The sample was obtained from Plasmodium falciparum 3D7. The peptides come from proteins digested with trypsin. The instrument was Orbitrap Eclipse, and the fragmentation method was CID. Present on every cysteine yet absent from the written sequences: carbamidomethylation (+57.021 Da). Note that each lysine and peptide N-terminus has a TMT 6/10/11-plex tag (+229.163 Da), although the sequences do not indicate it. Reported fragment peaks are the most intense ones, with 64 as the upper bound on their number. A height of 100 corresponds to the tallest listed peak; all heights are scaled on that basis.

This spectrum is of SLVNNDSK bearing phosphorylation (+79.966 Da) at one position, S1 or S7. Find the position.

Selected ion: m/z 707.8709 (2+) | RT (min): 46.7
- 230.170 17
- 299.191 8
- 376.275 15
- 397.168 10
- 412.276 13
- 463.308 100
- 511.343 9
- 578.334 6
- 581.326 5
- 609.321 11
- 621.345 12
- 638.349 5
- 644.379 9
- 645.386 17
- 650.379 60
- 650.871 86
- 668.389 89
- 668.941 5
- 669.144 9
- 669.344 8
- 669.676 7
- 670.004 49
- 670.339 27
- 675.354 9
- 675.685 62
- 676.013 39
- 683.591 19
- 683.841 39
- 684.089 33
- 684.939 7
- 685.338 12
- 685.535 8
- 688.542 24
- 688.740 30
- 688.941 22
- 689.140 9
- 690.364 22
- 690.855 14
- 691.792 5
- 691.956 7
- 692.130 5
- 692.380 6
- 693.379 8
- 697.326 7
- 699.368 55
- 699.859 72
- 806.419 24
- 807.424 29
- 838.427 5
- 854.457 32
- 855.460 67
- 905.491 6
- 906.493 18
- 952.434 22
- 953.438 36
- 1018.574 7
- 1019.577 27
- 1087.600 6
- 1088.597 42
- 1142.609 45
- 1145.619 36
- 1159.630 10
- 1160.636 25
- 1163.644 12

There is a fit between y2 at 463.308, y5 at 806.419 and b6 at 952.434 and S1, and none between y2 at 463.308, y5 at 806.419 and b6 at 952.434 and S7. S1 bears the modification, and the peptide is S[Phospho]LVNNDSK.

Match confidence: very high
Peak assignments:
230.170 intact tag
376.275 y1
397.168 b1
412.276 b2-H3PO4
463.308 y2
511.343 b3-H3PO4
578.334 y3
581.326 a3
609.321 b3
675.354 y4-NH3
692.380 y4
806.419 y5
854.457 b6-H3PO4
905.491 y6
952.434 b6
1018.574 y7